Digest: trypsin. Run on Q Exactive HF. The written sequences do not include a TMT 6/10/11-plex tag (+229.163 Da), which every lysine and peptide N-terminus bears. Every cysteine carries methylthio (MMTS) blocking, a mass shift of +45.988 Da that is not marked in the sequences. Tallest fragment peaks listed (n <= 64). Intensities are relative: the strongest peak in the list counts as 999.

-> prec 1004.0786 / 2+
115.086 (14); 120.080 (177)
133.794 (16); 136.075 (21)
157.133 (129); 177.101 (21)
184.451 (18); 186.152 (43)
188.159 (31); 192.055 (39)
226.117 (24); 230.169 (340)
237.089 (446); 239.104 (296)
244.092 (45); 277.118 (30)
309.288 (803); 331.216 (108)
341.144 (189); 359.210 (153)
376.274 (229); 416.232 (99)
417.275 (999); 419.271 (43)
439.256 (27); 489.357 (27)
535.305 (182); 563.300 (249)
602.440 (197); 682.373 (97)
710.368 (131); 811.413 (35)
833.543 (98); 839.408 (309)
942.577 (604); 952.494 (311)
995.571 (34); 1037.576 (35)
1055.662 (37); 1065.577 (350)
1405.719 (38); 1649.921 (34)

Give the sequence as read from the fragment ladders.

The precursor ion (m/z 1004.0786, charge 2+) has a neutral mass of 2006.143 Da.

y ladder, read from the C-terminal end, beginning with water plus a proton (19.018):
y1 376.274: +357.256 = K(+229.16)
y2 489.357: +113.083 = L/I
y3 602.440: +113.083 = L/I
y 942.577: +340.137 = a gap, not read here
y 1055.662: +113.085 = L/I
Last y -> MH+ (whole peptide): 951.49 = a gap, not read here

Reading the b ions from the N-terminus, with a proton (1.007) as the start:
b1 359.210: +358.203 = E with the terminal +229.16
b2 416.232: +57.022 = G
b3 563.300: +147.068 = F
b4 710.368: +147.068 = F
b5 839.408: +129.040 = E
b6 952.494: +113.086 = L/I
b7 1065.577: +113.083 = L/I
b 1405.719: +340.142 = a gap, not read here
What is left from the last b ion to MH+ less water: 583.42 = a gap, not read here

Sequence with mass gaps: EGFFELL[340.142 Da]LLK. Any L could be I.

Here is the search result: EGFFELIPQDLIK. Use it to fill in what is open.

PQD weighs 340.138, for the gap of 340.142.
The peptide's calculated mass is 2006.149 Da.

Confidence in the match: 0.99
Marked peaks: 120.080 is F immonium, 226.117 is PQ internal, 230.169 is tag ion, 244.092 is QD internal, 277.118 is FE internal, 331.216 is a1, 341.144 is PQD internal, 359.210 is b1, 376.274 is y1, 416.232 is b2, 489.357 is y2, 535.305 is a3, 563.300 is b3, 602.440 is y3, 682.373 is a4, 710.368 is b4, 811.413 is a5, 839.408 is b5, 942.577 is y6, 952.494 is b6, 995.571 is prec-NH3++, 1037.576 is a7, 1055.662 is y7, 1065.577 is b7, 1405.719 is b10